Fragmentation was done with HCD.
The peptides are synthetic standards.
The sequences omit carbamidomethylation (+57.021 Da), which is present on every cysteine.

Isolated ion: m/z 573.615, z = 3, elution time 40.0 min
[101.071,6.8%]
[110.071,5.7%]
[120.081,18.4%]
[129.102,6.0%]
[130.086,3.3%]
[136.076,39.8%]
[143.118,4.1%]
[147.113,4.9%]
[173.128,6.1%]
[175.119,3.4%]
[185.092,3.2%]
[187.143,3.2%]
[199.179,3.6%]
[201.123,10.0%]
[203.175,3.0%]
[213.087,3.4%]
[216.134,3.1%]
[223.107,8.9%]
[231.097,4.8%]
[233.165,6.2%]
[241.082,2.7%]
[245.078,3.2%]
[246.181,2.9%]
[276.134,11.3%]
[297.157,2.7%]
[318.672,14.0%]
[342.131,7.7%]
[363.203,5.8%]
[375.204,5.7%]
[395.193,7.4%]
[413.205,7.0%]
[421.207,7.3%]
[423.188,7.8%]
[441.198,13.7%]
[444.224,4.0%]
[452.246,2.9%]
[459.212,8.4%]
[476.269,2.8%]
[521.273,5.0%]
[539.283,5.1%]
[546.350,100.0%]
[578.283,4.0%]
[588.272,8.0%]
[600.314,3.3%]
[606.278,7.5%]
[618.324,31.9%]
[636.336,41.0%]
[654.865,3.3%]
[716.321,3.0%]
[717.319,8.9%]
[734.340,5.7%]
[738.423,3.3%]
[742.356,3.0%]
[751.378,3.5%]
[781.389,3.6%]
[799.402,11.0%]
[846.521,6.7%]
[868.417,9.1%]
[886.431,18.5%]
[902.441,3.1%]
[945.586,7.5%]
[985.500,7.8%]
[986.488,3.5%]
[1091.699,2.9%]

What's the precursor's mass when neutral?
From (m/z − 1.00728) × 3 we get 1717.823 Da.

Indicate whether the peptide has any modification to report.
None to report.

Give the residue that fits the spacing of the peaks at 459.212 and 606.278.
That is a gap of 147.066, so it matches phenylalanine (F) (residue mass 147.068).

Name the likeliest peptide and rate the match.
  EETVFQVSYPSAFSK | 99%

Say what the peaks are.
636.336 is y6+; 136.076 is imm. Y; 618.324 is y6-H2O+; 886.431 is y8+; 120.081 is imm. F; 318.672 is y6++; 441.198 is b4-H2O+; 276.134 is int(FQ); 799.402 is y7+; 201.123 is int(TV); 868.417 is y8-H2O+; 717.319 is b6-NH3+; 459.212 is b4+; 588.272 is b5-H2O+; 985.500 is y9+; 342.131 is b3-H2O+; 606.278 is b5+; 101.071 is imm. Q; 173.128 is int(TV-CO); 129.102 is y1-H2O+; 363.203 is y3-H2O+; 734.340 is b6+; 375.204 is int(VFQ); 539.283 is y5+; 521.273 is y5-H2O+; 147.113 is y1+; 231.097 is a2+; 578.283 is a5+; 781.389 is y7-H2O+; 130.086 is y1-NH3+; 185.092 is int(PS); 902.441 is b8-H2O+; 216.134 is y2-H2O+; 716.321 is b6-H2O+; 452.246 is y4+; 241.082 is b2-H2O+

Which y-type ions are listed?
y1, y4, y5, y6, y7, y8 and y9.

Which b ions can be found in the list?
b4, b5 and b6.